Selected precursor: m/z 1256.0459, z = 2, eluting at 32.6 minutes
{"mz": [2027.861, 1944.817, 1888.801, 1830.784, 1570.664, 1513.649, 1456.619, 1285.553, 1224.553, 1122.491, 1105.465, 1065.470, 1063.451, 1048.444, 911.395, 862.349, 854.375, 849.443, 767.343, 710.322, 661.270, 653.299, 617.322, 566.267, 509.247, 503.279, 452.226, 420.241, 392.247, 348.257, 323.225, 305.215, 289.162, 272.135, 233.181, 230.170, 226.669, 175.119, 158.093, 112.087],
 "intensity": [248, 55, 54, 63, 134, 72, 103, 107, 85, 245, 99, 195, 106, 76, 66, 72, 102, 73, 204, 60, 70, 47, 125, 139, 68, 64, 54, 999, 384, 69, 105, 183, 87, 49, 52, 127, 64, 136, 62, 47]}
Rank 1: (+304.21)-N(+0.98)M(+15.99)GGPYGGGNYGPGGSGGSGGYGGR, probability 99%
Modifications: a TMTpro tag on the N-terminus, deamidation on N1 and oxidation on M2 | Theoretical neutral mass: 2510.0842 Da | Precursor mass error: -2.7 ppm | Intensity explained: 83% | Protein: Heterogeneous nuclear ribonucleoproteins A2/B1 (HNRNPA2B1, P22626) | Protein's organism: Homo sapiens | Precursor neutral mass: 2510.077 Da | Order not fixed by the main ion series: P5-Y6, G9-N10, P13-G14
Assignments: 112.087 = imm(R-NH3); 158.093 = y1-NH3; 175.119 = y1; 272.135 = y3-NH3; 289.162 = y3; 305.215 = cleaved tag; 392.247 = a1; 420.241 = b1; 452.226 = y4; 503.279 = b2-CH4SO; 509.247 = y5; 566.267 = y6; 617.322 = b4-CH4SO; 653.299 = y7; 710.322 = y8; 767.343 = y9; 854.375 = y10; 911.395 = y11; 1048.444 = y13-NH3; 1065.470 = y13; 1105.465 = y14-NH3; 1122.491 = y14; 1285.553 = y15; 1456.619 = y17; 1513.649 = y18; 1570.664 = y19; 1830.784 = y21; 1944.817 = y23; 2027.861 = y24-CH4SO

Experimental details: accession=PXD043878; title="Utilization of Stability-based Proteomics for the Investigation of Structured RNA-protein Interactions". Species of origin: Homo sapiens. Peptides were produced with trypsin as the protease. Acquisition details: instrument Orbitrap Exploris 480, fragmentation HCD.